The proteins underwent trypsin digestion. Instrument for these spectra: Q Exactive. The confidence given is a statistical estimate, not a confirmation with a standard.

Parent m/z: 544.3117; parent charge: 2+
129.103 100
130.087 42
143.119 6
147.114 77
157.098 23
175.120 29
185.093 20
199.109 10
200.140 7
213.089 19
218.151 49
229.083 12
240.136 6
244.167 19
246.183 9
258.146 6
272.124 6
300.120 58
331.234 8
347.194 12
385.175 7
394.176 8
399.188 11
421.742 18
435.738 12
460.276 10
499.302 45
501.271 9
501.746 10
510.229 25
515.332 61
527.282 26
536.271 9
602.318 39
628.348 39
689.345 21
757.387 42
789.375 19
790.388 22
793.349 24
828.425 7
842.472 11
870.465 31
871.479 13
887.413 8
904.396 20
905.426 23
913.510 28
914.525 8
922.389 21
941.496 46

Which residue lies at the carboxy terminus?
K (lysine).

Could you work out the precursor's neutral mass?
The neutral mass is 1086.609 Da, from (m/z − 1.00728) × 2.

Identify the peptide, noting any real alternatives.
KRVEDELAK
Confidence: 0.99
Alternative assignments: none close

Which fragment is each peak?
147.114 = y1; 218.151 = y2; 331.234 = y3; 460.276 = y4; 628.348 = b5; 757.387 = b6; 870.465 = b7; 435.738 = b7++; 941.496 = b8; 129.103 = y1-H2O; 130.087 = y1-NH3; 200.140 = y2-H2O; 842.472 = a7; 913.510 = a8